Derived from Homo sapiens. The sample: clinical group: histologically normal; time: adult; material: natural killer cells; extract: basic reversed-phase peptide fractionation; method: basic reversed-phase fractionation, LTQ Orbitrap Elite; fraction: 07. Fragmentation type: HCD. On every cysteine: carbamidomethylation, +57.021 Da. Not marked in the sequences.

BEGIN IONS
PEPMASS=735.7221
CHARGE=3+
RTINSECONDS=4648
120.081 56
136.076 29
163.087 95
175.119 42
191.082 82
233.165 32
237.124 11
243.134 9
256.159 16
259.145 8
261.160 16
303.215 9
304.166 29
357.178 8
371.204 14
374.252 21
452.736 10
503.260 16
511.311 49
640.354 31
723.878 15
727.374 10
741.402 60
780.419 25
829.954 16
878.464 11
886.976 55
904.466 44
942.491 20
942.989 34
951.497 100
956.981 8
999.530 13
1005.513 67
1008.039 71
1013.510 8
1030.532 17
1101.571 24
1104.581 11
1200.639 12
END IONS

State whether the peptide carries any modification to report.
Yes: carbamylation on the N-terminus.

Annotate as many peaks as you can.
mz,ion
175.119,y1
303.215,y2
374.252,y3
511.311,y4
256.159,y4++
640.354,y5
741.402,y6
371.204,y6++
904.466,y7
452.736,y7++
1005.513,y8
503.260,y8++
1104.581,y9
723.878,y12++
780.419,y13++
829.954,y14++
886.976,y15++
951.497,y16++
1008.039,y17++
191.082,b1
304.166,b2
1030.532,b8
1101.571,b9
1200.639,b10
878.464,y15-NH3++
942.491,y16-H2O++
942.989,y16-NH3++
999.530,y17-NH3++
1013.510,b8-NH3
163.087,a1
243.134,internal-LE
357.178,internal-LEN
120.081,imm(F)
136.076,imm(Y)

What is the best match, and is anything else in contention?
[Carbamyl]-FLENVIRDAVTYTEHAKR
Confidence: very strong, 99%

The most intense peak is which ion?
m/z 951.497 is identified as y16++, representing the last 16 residues (ENVIRDAVTYTEHAKR), charge 2+.